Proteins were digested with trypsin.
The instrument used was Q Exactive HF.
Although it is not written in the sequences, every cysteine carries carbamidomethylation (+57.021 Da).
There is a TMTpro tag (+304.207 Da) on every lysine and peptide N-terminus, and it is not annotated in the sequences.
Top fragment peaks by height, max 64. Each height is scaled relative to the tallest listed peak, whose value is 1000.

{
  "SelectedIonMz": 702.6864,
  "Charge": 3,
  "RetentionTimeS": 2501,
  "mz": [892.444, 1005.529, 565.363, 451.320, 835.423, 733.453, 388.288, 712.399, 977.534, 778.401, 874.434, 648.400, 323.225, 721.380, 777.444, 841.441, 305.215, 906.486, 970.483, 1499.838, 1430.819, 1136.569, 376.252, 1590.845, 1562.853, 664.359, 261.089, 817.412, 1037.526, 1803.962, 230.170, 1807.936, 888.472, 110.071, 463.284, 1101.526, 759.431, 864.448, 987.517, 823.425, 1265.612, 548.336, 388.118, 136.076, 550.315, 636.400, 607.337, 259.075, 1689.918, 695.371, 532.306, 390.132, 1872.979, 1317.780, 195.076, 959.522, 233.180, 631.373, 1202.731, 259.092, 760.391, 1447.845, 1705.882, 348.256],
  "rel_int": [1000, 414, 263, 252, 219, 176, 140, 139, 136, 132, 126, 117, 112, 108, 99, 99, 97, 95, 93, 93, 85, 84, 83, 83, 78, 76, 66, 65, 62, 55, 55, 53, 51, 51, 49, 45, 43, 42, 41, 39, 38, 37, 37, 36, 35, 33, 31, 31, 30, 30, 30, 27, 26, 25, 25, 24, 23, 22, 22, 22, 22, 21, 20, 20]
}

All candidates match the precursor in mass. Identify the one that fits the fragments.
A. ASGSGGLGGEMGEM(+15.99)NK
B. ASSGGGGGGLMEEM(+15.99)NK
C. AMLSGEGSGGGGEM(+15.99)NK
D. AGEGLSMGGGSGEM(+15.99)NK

Answer: B
Looking at matched b and y ions, we get 10 for A, 18 for B, 7 for C and 6 for D.

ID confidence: confident, 99%
Peak labels: int EE 259.092; int ME 261.089; tag ion 305.215; a(1) 348.256; b(1) 376.252; int MEE 390.132; y(1) 451.320; b(2) 463.284; b(3)-H2O 532.306; y(2)-NH3 548.336; b(3) 550.315; y(2) 565.363; b(4) 607.337; y(3)-CH4SO 648.400; b(5) 664.359; y(3)-NH3 695.371; y(3) 712.399; b(6) 721.380; b(7)-H2O 760.391; y(4)-CH4SO 777.444; b(7) 778.401; b(8)-H2O 817.412; y(4)-H2O 823.425; b(8) 835.423; y(4) 841.441; a(9) 864.448; b(9)-H2O 874.434; b(9) 892.444; y(5)-CH4SO 906.486; y(5) 970.483; a(10) 977.534; b(10)-H2O 987.517; b(10) 1005.529; y(6)-CH4SO 1037.526; y(6) 1101.526; b(11) 1136.569; b(12) 1265.612